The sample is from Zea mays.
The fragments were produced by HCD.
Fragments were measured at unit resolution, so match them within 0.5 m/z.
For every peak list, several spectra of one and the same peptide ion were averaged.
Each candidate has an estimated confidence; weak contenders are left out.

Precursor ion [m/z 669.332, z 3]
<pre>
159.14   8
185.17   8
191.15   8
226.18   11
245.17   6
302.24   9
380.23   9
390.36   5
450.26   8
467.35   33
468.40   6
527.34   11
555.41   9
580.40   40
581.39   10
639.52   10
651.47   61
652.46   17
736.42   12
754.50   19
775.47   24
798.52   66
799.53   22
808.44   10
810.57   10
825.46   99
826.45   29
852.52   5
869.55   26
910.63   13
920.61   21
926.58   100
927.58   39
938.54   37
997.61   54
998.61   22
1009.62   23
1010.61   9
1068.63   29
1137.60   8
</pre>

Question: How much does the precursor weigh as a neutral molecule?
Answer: 2004.974 Da, found by subtracting 1.00728 from the m/z and multiplying the difference by 3.

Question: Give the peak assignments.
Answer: 467.35 -> y3 +YER, 580.40 -> y4 +L, 651.47 -> y5 +A, 798.52 -> y6 +F, 869.55 -> y7 +A, 926.58 -> y8 +G, 997.61 -> y9 +A, 1068.63 -> y10 +A, 380.23 -> b3 +EHL, 754.50 -> b7, 825.46 -> b8 +A, 938.54 -> b9 +L, 1009.62 -> b10 +A, 1137.60 -> b12 +AG, 450.26 -> y3-NH3, 736.42 -> b7-H2O, 808.44 -> b8-NH3, 920.61 -> b9-H2O, 468.40 -> y3 13C, 581.39 -> y4 13C, 652.46 -> y5 13C, 799.53 -> y6 13C, 826.45 -> b8 13C, 927.58 -> y8 13C, 998.61 -> y9 13C, 1010.61 -> b10 13C

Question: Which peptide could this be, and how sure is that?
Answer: EHLGEMGALAAGAFALYER (very high)

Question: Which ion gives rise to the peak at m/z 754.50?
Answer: m/z 754.50 corresponds to b7, i.e. the first 7 residues (EHLGEMG), charge 1+.

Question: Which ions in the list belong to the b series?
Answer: b3, b7, b8, b9, b10 and b12.

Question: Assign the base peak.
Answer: It is y8 at m/z 926.58: the last 8 residues (GAFALYER), charge 1+.